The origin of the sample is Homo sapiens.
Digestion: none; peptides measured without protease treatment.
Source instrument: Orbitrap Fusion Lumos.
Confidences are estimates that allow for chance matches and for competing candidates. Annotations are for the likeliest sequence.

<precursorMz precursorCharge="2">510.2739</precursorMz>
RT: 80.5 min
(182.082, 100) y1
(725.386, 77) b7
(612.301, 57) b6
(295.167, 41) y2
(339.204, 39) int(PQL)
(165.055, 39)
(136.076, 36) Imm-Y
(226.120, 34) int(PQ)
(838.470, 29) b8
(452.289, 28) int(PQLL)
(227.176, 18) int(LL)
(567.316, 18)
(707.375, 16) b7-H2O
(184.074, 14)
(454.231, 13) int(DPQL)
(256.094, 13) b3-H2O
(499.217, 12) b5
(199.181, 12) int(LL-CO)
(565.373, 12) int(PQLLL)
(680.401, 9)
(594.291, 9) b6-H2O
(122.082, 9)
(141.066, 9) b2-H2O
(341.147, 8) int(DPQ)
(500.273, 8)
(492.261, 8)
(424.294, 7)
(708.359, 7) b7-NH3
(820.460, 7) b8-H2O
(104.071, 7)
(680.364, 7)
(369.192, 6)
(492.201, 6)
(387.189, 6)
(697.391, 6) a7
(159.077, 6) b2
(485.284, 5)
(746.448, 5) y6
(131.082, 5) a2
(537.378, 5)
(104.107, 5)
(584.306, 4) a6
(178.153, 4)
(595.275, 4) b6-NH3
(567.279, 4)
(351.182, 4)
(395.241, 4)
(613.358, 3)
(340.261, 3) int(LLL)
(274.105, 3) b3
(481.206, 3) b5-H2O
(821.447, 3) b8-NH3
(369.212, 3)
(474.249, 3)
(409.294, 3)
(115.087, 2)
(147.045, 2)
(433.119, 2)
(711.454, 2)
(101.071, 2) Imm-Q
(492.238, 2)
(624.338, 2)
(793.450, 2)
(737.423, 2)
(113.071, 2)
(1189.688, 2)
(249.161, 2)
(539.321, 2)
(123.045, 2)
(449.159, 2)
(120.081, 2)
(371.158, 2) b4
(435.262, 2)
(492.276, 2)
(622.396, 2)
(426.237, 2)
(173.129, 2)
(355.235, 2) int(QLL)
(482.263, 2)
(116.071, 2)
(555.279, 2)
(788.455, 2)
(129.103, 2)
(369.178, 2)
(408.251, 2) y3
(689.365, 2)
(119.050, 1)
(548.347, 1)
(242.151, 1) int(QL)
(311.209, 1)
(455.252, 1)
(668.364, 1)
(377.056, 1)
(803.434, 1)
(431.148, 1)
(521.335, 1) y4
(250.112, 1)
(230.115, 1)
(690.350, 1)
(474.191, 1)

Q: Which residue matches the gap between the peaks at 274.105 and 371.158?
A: A gap of 97.053 fits proline (P), residue mass 97.053.

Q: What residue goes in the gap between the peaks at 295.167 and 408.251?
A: A residue mass of 113.084, that of leucine or isoleucine (L/I), matches the observed gap of 113.084.

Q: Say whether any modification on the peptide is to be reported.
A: Nope.

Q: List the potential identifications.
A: GTDPQLLLY
Estimated probability: 0.99

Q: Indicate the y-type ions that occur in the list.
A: y1, y2, y3, y4 and y6.

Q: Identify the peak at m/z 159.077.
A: The peak at m/z 159.077 is assigned to b2, which represents the first 2 residues (GT), charge 1+.

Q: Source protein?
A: Chondroitin sulfate proteoglycan 4 (CSPG4, Q6UVK1), residues 1612 to 1620.